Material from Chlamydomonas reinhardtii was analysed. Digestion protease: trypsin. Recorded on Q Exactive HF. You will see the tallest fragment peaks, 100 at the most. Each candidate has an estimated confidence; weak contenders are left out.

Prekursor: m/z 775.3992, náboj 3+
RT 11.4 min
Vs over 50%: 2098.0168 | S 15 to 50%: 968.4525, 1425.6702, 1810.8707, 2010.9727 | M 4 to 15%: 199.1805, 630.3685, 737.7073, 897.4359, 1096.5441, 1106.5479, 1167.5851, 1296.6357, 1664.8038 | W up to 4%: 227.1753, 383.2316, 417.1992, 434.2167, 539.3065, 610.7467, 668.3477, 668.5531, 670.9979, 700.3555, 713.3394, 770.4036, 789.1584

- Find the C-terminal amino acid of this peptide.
  Arginine [R].

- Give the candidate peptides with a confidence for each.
  - IISSIEQKEEAKGNEEHVQR (prob. 0.99)

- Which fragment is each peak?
  2098.0168 [y18], 968.4525 [y8], 1425.6702 [y12], 1810.8707 [y15], 2010.9727 [y17], 1167.5851 [y10], 1664.8038 [y14-NH3], 1296.6357 [y11], 1096.5441 [y9], 199.1805 [a2], 737.7073 [y19(3+)], 713.3394 [y12(2+)], 539.3065 [y4], 670.9979 [y17(3+)], 668.3477 [y5], 227.1753 [b2], 417.1992 [int. SSIE], 383.2316 [b4-H2O]